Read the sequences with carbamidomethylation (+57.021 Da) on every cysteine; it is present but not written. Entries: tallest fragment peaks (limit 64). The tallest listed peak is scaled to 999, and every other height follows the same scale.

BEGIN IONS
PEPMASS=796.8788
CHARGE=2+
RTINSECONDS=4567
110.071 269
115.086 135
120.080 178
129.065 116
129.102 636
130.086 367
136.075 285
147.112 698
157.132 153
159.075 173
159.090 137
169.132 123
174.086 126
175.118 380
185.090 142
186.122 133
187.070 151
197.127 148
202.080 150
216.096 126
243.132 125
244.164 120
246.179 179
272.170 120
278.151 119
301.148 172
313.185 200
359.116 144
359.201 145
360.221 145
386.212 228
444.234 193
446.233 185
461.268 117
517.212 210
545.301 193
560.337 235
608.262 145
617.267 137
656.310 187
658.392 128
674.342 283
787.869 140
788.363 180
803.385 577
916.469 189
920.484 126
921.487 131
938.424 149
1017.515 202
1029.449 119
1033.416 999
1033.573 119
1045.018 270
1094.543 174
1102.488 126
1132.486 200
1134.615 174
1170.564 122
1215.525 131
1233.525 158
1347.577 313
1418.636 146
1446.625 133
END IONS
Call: WTRPDMMDVTNVK
Certainty: high
Mods: none
Molecular formula: C68H109N19O21S2
Mass error: -3.5 ppm
Matched intensity: 44%
Source protein: Leukocyte elastase inhibitor (LOC115569725, A0A671Z3M0)
Position in protein: 262-274
Organism: Sparus aurata
Order taken from the database: W1-R3, P4-D5, M6-D8
Peak assignments: 129.102 (y1-H2O), 130.086 (y1-NH3), 147.112 (y1), 159.090 (W immonium), 246.179 (y2), 360.221 (y3), 444.234 (b3), 461.268 (y4), 517.212 (b8++), 560.337 (y5), 608.262 (b10-H2O++), 617.267 (b10++), 656.310 (b5), 787.869 (parent-H2O++), 788.363 (parent-NH3++), 1033.416 (b8), 1132.486 (b9), 1215.525 (b10-H2O), 1233.525 (b10), 1347.577 (b11), 1418.636 (a12), 1446.625 (b12)
Likely interfering peptide: NSVTSRPLEGETTTLEEVSSPR (3+), giving 175.118 (y1), 202.080 (b2), 272.170 (y2), 301.148 (b3), 359.201 (y3), 446.233 (y4), 545.301 (y5), 674.342 (y6), 803.385 (y7), 916.469 (y8), 1017.515 (y9), 1170.564 (b11)

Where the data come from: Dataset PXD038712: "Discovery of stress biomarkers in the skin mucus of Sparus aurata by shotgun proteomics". The sample originates from Sparus aurata. Experimental condition: material: skin mucus; treatment: hypoxia. enzyme=trypsin. Measurements were performed with Q Exactive as the instrument.